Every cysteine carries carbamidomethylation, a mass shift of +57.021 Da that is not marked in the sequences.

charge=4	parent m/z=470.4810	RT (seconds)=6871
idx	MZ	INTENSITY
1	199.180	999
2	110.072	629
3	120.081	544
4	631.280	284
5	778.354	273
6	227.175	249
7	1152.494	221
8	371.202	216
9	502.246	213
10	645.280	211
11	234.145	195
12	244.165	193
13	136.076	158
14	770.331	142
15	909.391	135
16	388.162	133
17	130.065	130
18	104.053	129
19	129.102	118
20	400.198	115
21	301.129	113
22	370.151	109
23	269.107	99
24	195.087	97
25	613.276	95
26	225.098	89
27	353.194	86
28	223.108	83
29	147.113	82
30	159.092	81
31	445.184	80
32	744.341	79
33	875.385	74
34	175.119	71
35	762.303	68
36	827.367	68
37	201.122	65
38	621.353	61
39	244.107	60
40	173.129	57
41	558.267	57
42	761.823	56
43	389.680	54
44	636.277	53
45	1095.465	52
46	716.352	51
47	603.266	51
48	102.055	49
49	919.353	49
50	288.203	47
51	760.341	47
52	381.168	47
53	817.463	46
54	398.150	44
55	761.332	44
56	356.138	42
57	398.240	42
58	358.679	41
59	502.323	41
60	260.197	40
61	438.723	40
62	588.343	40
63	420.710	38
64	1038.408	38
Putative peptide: LLLSYHGWMFEMHSK
Probability correct: 99%
Molecular formula: C88H127N21O21S2
Theoretical neutral mass: 1877.8957 Da
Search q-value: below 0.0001
Protein: Carnitine O-palmitoyltransferase 1, muscle isoform (Cpt1b, Q924X2)
Protein positions: 130-144
Measured neutral mass: 1877.895 Da
Order not fixed by the main ion series: S4-Y5
Peak assignments:
102.055,imm. E
104.053,imm. M
110.072,imm. H
120.081,imm. F
129.102,y1-H2O
136.076,imm. Y
147.113,y1
159.092,imm. W
173.129,int LS-CO
195.087,int HG
199.180,a2
201.122,int LS
225.098,int HS
227.175,b2
234.145,y2
244.107,int GW
269.107,int MH
301.129,int YH
353.194,y3-H2O
356.138,int MHS
370.151,int SYH-H2O
371.202,y3
381.168,y6-NH3^2
388.162,int SYH
389.680,y6^2
398.150,int EMH
445.184,int SYHG
502.246,y4
613.276,y5-H2O
631.280,y5
636.277,y10-H2O^2
645.280,y10^2
760.341,y6-H2O
761.332,y6-NH3
761.823,y12-NH3^2
770.331,y12^2
778.354,y6
909.391,y7
1095.465,y8
1152.494,y9

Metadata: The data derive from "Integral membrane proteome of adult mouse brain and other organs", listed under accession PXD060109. Derived from Mus musculus. The sample: genotype: wild type; material: heart; extract: integral membrane fraction (carbonate-extracted); time: adult. Proteins were proteolysed with trypsin.